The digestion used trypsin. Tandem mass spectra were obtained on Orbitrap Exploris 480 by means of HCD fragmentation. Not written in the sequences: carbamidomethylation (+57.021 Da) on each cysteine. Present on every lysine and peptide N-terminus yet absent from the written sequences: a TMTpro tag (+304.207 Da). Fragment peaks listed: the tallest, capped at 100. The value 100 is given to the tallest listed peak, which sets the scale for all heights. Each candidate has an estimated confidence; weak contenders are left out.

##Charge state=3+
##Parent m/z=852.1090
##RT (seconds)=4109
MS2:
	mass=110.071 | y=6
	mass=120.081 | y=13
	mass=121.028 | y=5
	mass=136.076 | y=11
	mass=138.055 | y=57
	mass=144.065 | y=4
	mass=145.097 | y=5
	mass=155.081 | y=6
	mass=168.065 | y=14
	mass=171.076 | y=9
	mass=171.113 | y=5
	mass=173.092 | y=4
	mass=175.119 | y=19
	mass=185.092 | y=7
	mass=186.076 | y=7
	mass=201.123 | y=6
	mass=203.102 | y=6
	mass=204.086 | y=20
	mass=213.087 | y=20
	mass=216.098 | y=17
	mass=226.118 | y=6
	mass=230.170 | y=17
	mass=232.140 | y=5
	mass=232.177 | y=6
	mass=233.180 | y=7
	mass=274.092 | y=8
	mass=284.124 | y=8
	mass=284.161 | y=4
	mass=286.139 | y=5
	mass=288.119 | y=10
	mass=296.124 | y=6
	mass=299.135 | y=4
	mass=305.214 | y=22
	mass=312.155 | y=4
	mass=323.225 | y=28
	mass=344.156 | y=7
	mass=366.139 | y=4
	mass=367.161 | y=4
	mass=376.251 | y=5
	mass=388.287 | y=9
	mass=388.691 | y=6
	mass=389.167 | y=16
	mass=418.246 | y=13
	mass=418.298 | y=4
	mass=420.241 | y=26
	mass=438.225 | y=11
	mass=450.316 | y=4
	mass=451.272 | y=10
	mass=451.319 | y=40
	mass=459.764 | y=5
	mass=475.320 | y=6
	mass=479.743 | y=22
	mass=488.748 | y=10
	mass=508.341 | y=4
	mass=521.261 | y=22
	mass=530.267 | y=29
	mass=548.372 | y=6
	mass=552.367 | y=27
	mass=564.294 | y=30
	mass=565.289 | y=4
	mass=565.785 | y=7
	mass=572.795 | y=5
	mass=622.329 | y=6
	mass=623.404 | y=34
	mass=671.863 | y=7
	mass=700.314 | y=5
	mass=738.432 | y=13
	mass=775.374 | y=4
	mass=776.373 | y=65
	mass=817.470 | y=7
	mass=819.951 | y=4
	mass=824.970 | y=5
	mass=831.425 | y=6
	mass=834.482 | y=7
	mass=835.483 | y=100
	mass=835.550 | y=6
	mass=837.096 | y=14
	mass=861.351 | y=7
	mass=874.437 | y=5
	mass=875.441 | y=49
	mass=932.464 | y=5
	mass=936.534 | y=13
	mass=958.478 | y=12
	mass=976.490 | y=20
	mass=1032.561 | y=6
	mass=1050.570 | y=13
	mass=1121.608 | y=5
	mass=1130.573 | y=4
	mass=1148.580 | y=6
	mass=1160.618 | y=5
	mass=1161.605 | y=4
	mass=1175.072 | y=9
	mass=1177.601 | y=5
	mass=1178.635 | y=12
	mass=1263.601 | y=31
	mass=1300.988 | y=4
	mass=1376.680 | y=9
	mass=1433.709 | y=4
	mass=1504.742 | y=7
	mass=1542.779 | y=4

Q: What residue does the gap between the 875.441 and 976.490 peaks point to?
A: Gap 101.049: threonine (T), residue mass 101.048.

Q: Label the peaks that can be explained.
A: y1 +K 451.319, y2 +T 552.367, y3 +A 623.404, y4 +D 738.432, y5 +P 835.483, y5^2+ 418.246, y6 +T 936.534, y7 +N 1050.570, y8 +A 1121.608, y9 +G 1178.635, b1 +D 420.241, b3 +GS 564.294, b5 +PD 776.373, b6 +V 875.441, b7 +T 976.490, b9 +TA 1148.580, b10 +D 1263.601, b11 +I 1376.680, b12 +G 1433.709, b13 +A 1504.742, y5-18 817.470, y6-18^2+ 459.764, y7-18 1032.561, y9-18 1160.618, y9-17 1161.605, b7-18 958.478, b9-18 1130.573, internal TA-28 145.097, internal TA-18 155.081, internal IG 171.113, internal TA 173.092, internal SP 185.092, internal VT 201.123, internal TT 203.102, internal PD 213.087, internal NT 216.098, internal PDA 284.124, internal DIG 286.139, internal TAD 288.119, internal PDV 312.155, internal GANT 344.156, internal TTAD 389.167, tag ion 305.214

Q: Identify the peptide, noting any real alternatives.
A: {"DGSPDVTTADIGANTPDATK": 0.99}

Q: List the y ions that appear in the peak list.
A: y1, y2, y3, y4, y5, y6, y7, y8 and y9.

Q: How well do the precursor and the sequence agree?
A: Expected m/z 852.1091; deviation -0.1 ppm.

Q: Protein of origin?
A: N-acetylmuramoyl-L-alanine amidase (PGLYRP2, Q96PD5), residues 175 to 194.